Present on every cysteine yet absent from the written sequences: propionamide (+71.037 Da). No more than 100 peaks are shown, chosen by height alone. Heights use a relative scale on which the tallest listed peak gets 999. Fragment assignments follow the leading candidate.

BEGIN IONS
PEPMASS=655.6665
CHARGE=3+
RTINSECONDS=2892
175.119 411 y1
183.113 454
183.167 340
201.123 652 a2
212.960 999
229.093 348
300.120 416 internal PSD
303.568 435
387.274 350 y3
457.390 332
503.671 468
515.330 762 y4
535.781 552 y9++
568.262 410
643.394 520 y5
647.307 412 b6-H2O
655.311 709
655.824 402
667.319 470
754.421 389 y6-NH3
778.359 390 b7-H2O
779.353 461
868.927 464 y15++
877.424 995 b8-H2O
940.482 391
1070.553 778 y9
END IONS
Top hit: EVLGEHMVPSDQQQIVR, probability 0.90
Modifications: none; Theoretical neutral mass: 1963.9786 Da; Mass error: -0.5 ppm; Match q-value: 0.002; From protein: Probable RNA-binding protein EIF1AD (EIF1AD, Q58CY2); Residues: 13-29; Organism: Bos taurus

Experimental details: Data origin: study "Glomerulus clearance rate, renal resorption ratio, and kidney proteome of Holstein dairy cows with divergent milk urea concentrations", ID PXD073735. Source organism: Bos taurus. Sample details: strain: German Holstein; material: kidney cortex and medulla; medium: total mixed ration, 15% crude protein. Digestion: trypsin. The instrument used was Q Exactive HF.